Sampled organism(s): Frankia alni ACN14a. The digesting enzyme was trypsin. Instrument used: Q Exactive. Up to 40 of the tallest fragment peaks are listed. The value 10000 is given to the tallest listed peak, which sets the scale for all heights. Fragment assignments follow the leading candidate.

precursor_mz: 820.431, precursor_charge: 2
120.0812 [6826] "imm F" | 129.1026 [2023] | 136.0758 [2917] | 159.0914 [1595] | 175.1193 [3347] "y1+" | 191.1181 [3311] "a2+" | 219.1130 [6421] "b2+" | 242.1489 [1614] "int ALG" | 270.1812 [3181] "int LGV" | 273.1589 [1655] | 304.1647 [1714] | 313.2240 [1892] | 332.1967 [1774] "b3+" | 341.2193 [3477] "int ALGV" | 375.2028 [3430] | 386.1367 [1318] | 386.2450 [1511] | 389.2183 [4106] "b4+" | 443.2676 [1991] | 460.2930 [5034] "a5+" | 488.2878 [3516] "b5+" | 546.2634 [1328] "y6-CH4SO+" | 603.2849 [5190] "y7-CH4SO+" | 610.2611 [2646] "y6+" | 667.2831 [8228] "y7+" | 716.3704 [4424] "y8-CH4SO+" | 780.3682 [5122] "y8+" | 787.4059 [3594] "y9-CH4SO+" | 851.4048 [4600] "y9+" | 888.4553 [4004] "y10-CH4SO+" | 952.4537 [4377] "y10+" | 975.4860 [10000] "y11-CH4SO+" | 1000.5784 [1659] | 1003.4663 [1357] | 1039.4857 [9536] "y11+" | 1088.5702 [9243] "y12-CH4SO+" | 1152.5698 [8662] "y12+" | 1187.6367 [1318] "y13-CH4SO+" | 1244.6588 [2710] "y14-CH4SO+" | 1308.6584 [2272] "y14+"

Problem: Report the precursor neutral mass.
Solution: 1638.847 Da = 2 × (m/z − 1.00728).

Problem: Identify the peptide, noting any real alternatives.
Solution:
1. FALGVLSTALGGGM(ox)SSR, 0.99

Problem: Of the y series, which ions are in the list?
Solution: y1, y6, y7, y8, y9, y10, y11, y12 and y14.

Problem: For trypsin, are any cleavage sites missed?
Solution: Zero.

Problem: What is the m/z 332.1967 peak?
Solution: m/z 332.1967 = b3+; the first 3 residues (FAL), charge 1+.

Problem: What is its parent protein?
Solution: Zinc protease (FRAAL5752, Q0RDT2), residues 307 to 323.